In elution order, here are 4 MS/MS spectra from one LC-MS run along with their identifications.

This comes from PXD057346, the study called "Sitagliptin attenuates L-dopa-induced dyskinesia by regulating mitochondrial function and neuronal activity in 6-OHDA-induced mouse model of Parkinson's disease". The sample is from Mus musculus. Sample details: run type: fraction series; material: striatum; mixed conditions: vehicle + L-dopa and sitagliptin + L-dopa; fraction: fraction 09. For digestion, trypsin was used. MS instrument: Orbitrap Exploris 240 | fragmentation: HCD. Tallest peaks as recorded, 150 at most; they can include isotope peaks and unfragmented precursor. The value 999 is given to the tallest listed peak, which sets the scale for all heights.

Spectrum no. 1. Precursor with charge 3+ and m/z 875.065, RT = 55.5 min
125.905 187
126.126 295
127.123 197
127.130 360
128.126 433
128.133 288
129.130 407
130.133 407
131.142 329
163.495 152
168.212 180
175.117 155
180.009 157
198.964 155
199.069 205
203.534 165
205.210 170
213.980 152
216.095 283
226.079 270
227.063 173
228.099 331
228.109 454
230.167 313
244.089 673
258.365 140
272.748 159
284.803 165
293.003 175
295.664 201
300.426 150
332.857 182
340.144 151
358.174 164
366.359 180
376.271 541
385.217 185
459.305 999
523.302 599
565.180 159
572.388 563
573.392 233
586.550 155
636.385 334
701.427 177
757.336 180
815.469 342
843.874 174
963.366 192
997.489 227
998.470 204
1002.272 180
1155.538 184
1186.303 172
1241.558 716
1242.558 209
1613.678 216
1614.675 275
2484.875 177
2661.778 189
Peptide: NEIQNRLEEDQEDMNELM[Oxidation]K[TMT6plex]
P(correct): 0.90
Not ruled out: none found
Mods: oxidation on M18 and a TMT 6/10/11-plex tag on K19 | Matched intensity: 62% | Neutral mass: 2622.173 Da | Stretches of unproven order: N1-E2, I3-E8, E9-D10, Q11-D13, M14-E16
Matched peaks:
* 459.305 = y(2)-CH4SO+
* 1241.558 = b(10)+
* 244.089 = b(2)+
* 523.302 = y(2)+
* 572.388 = y(3)-CH4SO+
* 376.271 = y(1)+
* 128.126 = tag reporter
* 129.130 = tag reporter
* 130.133 = tag reporter
* 127.130 = tag reporter
* 815.469 = y(5)-CH4SO+
* 636.385 = y(3)+
* 131.142 = tag reporter
* 230.167 = tag ion
* 126.126 = tag reporter
* 128.133 = tag reporter
* 216.095 = a(2)+
* 1614.675 = b(13)+ isotope
* 226.079 = b(2)-H2O+
* 573.392 = y(3)-CH4SO+ isotope
* 997.489 = b(8)+
* 1613.678 = b(13)+
* 1242.558 = b(10)+ isotope
* 127.123 = tag reporter
* 701.427 = y(4)-CH4SO+
* 227.063 = b(2)-NH3+
* 340.144 = b(3)-NH3+

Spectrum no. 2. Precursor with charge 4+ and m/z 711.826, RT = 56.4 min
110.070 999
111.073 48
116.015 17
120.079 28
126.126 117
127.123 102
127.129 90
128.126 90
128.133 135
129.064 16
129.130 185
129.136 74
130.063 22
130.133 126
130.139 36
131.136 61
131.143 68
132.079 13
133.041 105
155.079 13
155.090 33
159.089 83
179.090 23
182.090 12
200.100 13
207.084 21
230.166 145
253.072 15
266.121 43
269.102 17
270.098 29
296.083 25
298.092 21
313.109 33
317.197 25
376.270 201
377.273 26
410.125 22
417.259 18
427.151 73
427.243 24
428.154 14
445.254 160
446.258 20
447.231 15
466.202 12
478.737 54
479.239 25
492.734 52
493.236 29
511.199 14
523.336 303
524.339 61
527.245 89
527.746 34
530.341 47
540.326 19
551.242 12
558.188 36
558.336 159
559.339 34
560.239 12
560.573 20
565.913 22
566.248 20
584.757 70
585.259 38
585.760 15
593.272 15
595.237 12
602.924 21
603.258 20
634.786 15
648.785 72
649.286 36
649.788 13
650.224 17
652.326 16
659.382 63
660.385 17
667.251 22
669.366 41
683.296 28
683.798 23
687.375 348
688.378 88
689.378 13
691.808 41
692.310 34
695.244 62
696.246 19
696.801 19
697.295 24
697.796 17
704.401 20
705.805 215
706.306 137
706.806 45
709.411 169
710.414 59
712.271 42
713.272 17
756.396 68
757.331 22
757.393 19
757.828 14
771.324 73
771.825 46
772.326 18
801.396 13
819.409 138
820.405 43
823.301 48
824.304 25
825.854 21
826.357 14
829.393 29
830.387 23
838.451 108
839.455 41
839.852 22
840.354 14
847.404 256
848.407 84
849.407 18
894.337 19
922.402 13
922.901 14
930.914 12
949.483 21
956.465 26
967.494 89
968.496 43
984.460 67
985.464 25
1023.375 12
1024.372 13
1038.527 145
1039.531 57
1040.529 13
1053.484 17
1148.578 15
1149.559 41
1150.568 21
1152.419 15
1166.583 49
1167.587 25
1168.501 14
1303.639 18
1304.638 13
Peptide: [TMT6plex]-SQLEC[Carbamidomethyl]HS[Dehydrated]DQNMHQAEEWFK[TMT6plex]
P(correct): 0.85
Not ruled out: none found
Mods: a TMT 6/10/11-plex tag on the N-terminus, carbamidomethylation on C5, dehydration on S7 and a TMT 6/10/11-plex tag on K19 | Matched intensity: 87% | Neutral mass: 2843.275 Da | Stretches of unproven order: none
Matched peaks:
* 110.070 = imm(H)
* 687.375 = b(4)+
* 523.336 = y(2)+
* 847.404 = b(5)+
* 705.805 = b(10)++
* 376.270 = y(1)+
* 129.130 = tag reporter
* 709.411 = y(3)+
* 445.254 = b(2)+
* 558.336 = b(3)+
* 1038.527 = y(6)+
* 230.166 = tag ion
* 819.409 = a(5)+
* 706.306 = b(10)++ isotope
* 128.133 = tag reporter
* 130.133 = tag reporter
* 126.126 = tag reporter
* 838.451 = y(4)+
* 133.041 = imm(C(cam))
* 127.123 = tag reporter
* 127.129 = tag reporter
* 128.126 = tag reporter
* 527.245 = b(7)++
* 967.494 = y(5)+
* 688.378 = b(4)+ isotope
* 848.407 = b(5)+ isotope
* 159.089 = imm(W)
* 129.136 = tag reporter
* 427.151 = internal S[Dehydrated]DQN
* 771.324 = b(11)++
* 648.785 = b(9)++
* 584.757 = b(8)++
* 131.143 = tag reporter
* 984.460 = b(6)+
* 659.382 = a(4)+
* 524.339 = y(2)+ isotope
* 131.136 = tag reporter
* 710.414 = y(3)+ isotope
* 1039.531 = y(6)+ isotope
* 492.734 = b(6)++
* 1166.583 = y(7)+
* 111.073 = imm(H) isotope
* 530.341 = a(3)+
* 771.825 = b(11)++ isotope
* 706.806 = b(10)++ 2nd isotope
* 266.121 = internal HQ
* 968.496 = y(5)+ isotope
* 820.405 = a(5)+ isotope
* 1149.559 = y(7)-NH3+
* 839.455 = y(4)+ isotope
* 669.366 = b(4)-H2O+
* 585.259 = b(8)++ isotope
* 130.139 = tag reporter
* 649.286 = b(9)++ isotope
* 559.339 = b(3)+ isotope
* 527.746 = b(7)++ isotope
* 313.109 = internal S[Dehydrated]DQ
* 270.098 = internal C[Carbamidomethyl]H-CO
* 493.236 = b(6)++ isotope
* 829.393 = b(5)-H2O+
* 120.079 = imm(F)
* 377.273 = y(1)+ isotope
* 956.465 = a(6)+
* 985.464 = b(6)+ isotope
* 317.197 = b(1)+
* 1167.587 = y(7)+ isotope
* 427.243 = b(2)-H2O+
* 697.295 = b(10)-NH3++
* 179.090 = internal HS[Dehydrated]-CO
* 839.852 = b(12)++
* 949.483 = y(5)-H2O+
* 602.924 = b(13)+++
* 298.092 = internal C[Carbamidomethyl]H
* 207.084 = internal HS[Dehydrated]
* 1150.568 = y(7)-NH3+ isotope
* 603.258 = b(13)+++ isotope
* 446.258 = b(2)+ isotope
* 560.573 = b(12)+++ isotope
* 540.326 = b(3)-H2O+
* 696.801 = b(10)-H2O++
* 417.259 = a(2)+
* 1303.639 = y(8)+
* 772.326 = b(11)++ 2nd isotope
* 849.407 = b(5)+ 2nd isotope
* 697.796 = b(10)-NH3++ isotope
* 269.102 = internal MH
* 660.385 = a(4)+ isotope
* 1053.484 = b(7)+
* 652.326 = y(8)++
* 1148.578 = y(7)-H2O+
* 585.760 = b(8)++ 2nd isotope
* 840.354 = b(12)++ isotope
* 1168.501 = b(8)+
* 922.901 = y(13)-NH3++ isotope
* 428.154 = internal S[Dehydrated]DQN isotope
* 511.199 = internal QNMH
* 1304.638 = y(8)+ isotope
* 200.100 = internal QA
* 922.402 = y(13)-NH3++
* 1040.529 = y(6)+ 2nd isotope
* 649.788 = b(9)++ 2nd isotope
* 689.378 = b(4)+ 2nd isotope
* 560.239 = b(12)+++
* 930.914 = y(13)++

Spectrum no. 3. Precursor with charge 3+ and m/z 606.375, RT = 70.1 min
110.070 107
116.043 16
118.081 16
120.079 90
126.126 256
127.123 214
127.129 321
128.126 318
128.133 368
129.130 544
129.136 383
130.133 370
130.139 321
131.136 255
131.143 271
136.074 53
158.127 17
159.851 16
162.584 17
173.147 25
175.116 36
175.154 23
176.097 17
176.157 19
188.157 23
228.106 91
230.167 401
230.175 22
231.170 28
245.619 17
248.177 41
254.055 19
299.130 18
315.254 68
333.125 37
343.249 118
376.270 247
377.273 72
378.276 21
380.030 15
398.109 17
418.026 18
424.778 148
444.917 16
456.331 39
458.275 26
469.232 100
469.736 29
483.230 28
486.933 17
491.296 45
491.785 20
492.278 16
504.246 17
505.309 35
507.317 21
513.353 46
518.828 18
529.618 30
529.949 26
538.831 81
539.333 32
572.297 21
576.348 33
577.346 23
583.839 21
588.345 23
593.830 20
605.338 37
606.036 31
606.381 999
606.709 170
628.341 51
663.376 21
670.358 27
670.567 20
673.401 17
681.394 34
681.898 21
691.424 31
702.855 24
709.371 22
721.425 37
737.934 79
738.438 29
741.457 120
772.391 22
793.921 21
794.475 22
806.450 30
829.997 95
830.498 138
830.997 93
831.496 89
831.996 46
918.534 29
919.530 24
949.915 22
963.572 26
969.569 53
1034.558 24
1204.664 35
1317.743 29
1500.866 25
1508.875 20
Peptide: [TMT6plex]-IIGIDIN[Deamidated]K[TMT6plex]DK[TMT6plex]
P(correct): 0.99
Not ruled out: none found
Mods: a TMT 6/10/11-plex tag on the N-terminus, deamidation on N7, a TMT 6/10/11-plex tag on K8 and a TMT 6/10/11-plex tag on K10 | Matched intensity: 60% | Neutral mass: 1816.103 Da | Stretches of unproven order: I4-D5
Matched peaks:
* 129.130 = tag reporter
* 230.167 = tag ion
* 129.136 = tag reporter
* 130.133 = tag reporter
* 128.133 = tag reporter
* 130.139 = tag reporter
* 127.129 = tag reporter
* 128.126 = tag reporter
* 131.143 = tag reporter
* 126.126 = tag reporter
* 131.136 = tag reporter
* 376.270 = y(1)+
* 127.123 = tag reporter
* 424.778 = y(3)++
* 741.457 = b(5)+
* 343.249 = b(1)+
* 538.831 = y(5)++
* 737.934 = y(9)++
* 377.273 = y(1)+ isotope
* 315.254 = a(1)+
* 969.569 = b(7)+
* 513.353 = b(3)+
* 491.296 = y(2)+
* 456.331 = b(2)+
* 721.425 = b(9)++
* 681.394 = y(8)++
* 539.333 = y(5)++ isotope
* 738.438 = y(9)++ isotope
* 231.170 = tag ion isotope
* 963.572 = y(4)+
* 681.898 = y(8)++ isotope
* 378.276 = y(1)+ 2nd isotope

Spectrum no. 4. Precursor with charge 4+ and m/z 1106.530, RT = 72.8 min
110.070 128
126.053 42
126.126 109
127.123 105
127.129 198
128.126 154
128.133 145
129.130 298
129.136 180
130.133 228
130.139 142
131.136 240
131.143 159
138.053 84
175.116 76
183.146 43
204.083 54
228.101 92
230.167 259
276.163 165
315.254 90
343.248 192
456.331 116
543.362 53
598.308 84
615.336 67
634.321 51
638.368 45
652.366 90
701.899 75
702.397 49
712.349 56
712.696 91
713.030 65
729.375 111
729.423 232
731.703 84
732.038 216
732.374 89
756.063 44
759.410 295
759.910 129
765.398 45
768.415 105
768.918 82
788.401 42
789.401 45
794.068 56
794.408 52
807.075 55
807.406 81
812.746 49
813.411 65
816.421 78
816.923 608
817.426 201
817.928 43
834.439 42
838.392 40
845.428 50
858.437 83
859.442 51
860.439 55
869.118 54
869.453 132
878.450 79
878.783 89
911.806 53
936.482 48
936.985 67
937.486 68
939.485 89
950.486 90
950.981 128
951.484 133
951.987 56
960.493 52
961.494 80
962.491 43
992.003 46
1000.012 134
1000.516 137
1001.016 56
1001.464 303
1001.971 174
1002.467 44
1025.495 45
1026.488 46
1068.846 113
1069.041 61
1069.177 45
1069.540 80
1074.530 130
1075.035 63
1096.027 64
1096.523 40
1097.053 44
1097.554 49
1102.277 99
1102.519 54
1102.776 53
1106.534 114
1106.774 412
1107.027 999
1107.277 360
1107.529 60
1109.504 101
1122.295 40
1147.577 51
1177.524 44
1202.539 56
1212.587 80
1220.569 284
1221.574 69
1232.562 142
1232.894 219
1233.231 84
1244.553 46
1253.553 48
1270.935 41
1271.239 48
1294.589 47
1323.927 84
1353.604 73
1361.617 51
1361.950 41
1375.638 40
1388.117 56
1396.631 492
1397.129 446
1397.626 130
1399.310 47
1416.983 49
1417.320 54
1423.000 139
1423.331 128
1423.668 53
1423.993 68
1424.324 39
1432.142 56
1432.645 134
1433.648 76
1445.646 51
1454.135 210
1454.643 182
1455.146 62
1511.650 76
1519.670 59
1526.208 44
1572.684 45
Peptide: [TMT6plex]-IISAN[Deamidated]GC[Carbamidomethyl]K[TMT6plex]VDNSSLTGESEPQTRSPDFTNENPLETR
P(correct): 0.98
Not ruled out: none found
Mods: a TMT 6/10/11-plex tag on the N-terminus, deamidation on N5, carbamidomethylation on C7 and a TMT 6/10/11-plex tag on K8 | Matched intensity: 42% | Neutral mass: 4422.091 Da | Stretches of unproven order: A4-N5, G6-K8, S12-T15, G16-E17, S18-E19, P20-T22, P25-D26, F27-E30, P32-E34
Matched peaks:
* 1396.631 = y(25)++
* 1397.129 = y(25)++ isotope
* 1001.464 = y(17)++
* 129.130 = tag reporter
* 759.410 = b(10)++
* 1220.569 = y(10)+
* 230.167 = tag ion
* 131.136 = tag reporter
* 729.423 = b(5)+
* 130.133 = tag reporter
* 127.129 = tag reporter
* 343.248 = b(1)+
* 129.136 = tag reporter
* 1001.971 = y(17)++ isotope
* 276.163 = y(2)+
* 131.143 = tag reporter
* 128.126 = tag reporter
* 128.133 = tag reporter
* 130.139 = tag reporter
* 1432.645 = y(12)+
* 1397.626 = y(25)++ 2nd isotope
* 759.910 = b(10)++ isotope
* 456.331 = b(2)+
* 1106.534 = prec++++
* 729.375 = y(6)+
* 126.126 = tag reporter
* 127.123 = tag reporter
* 1109.504 = y(19)++
* 1102.277 = prec-NH3++++
* 315.254 = a(1)+
* 652.366 = b(8)++
* 598.308 = y(5)-NH3+
* 1433.648 = y(12)+ isotope
* 175.116 = y(1)+
* 701.899 = b(9)++
* 1221.574 = y(10)+ isotope
* 615.336 = y(5)+
* 1519.670 = y(13)+
* 1202.539 = y(21)++
* 1388.117 = y(25)-NH3++
* 712.349 = y(6)-NH3+
* 1102.519 = prec-NH3++++ isotope
* 543.362 = b(3)+
* 1102.776 = prec-NH3++++ 2nd isotope
* 702.397 = b(9)++ isotope
* 1244.553 = y(22)-NH3++
* 1002.467 = y(17)++ 2nd isotope
* 838.392 = y(14)++